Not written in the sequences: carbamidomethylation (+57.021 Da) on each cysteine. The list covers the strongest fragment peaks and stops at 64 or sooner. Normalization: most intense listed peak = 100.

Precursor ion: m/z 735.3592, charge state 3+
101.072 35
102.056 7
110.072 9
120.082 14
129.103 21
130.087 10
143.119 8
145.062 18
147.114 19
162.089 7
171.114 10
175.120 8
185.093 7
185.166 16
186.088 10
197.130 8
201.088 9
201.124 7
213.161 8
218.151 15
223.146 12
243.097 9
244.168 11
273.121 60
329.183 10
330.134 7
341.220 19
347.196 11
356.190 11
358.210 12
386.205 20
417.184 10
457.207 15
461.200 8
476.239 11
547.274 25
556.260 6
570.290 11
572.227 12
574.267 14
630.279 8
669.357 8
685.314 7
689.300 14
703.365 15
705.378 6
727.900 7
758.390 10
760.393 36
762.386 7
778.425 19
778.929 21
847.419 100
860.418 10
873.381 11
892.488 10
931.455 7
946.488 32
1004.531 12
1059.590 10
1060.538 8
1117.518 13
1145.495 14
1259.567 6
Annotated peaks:
847.42	y9
273.12	b3
760.39	y8
101.07	immonium Q
946.49	y10
547.27	y5
129.10	y1-H2O
386.21	b4
147.11	y1
341.22	int QLV
145.06	b2
185.17	int LV-CO
703.37	y7
457.21	int PSSGQ
218.15	y2
689.30	b7
574.27	b6
1145.50	b12
358.21	a4
476.24	y4
347.20	y3
873.38	b9
570.29	int PSSGQL
186.09	int GQ
417.18	int IGMD
130.09	y1-NH3
171.11	int IG
329.18	y3-H2O
758.39	y16 2+
201.09	int AE
213.16	int LV
143.12	int IG-CO
102.06	immonium E
185.09	int PS
201.12	y2-NH3
556.26	b6-H2O
Putative peptide: SGQIGMDPSSGQLVSGGVAEEAK - 0.99
Elemental formula: C90H150N26O36S
Protein: 2-iminobutanoate/2-iminopropanoate deaminase (RIDA, P52758)
Residues: 34-56
Order not fixed by the main ion series: S1-G2, G5-M6, P8-S9, S10-Q12, G17-V18

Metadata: Origin (species): Homo sapiens. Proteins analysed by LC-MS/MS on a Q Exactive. Which fragmentation method? HCD.